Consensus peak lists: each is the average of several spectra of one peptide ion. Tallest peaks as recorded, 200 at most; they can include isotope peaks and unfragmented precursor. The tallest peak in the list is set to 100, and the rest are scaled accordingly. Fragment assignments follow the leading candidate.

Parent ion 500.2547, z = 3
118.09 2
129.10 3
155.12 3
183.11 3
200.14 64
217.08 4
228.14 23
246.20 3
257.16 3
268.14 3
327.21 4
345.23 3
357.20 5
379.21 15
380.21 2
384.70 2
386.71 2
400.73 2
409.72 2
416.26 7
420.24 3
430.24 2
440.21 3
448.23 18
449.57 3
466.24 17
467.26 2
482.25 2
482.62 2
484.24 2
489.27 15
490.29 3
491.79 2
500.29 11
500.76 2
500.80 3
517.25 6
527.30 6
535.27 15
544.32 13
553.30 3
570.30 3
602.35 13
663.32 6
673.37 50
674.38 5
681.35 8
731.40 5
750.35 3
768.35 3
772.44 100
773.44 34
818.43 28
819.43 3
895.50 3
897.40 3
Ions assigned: y1 = 118.09, b6-H2O²⁺ = 268.14, y3-NH3 = 357.20, b4 = 379.21, b4 isotope = 380.21, b8²⁺ = 384.70, y7-H2O²⁺ = 400.73, y7²⁺ = 409.72, b9-H2O²⁺ = 440.21, b5-H2O = 448.23, b5 = 466.24, y4 = 489.27, y9²⁺ = 517.25, b6-H2O = 535.27, y5 = 602.35, b7-H2O = 663.32, b7 = 681.35, y6 = 731.40, b8-H2O = 750.35, b8 = 768.35, y7 = 818.43, y7 isotope = 819.43, b9 = 897.40
Possible sequences:
1. HGALSSQSELDQKV: 99%
Modified residues: none; Calculated monoisotopic mass: 1497.7423 Da; Intensity explained: 32%; Backbone bonds with an ion: 7 of 13; Order not shown by the fragments: H1-L4, S6-Q7, D11-K13

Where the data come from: The sample derives from Zea mays. Tandem mass spectra were obtained by CID.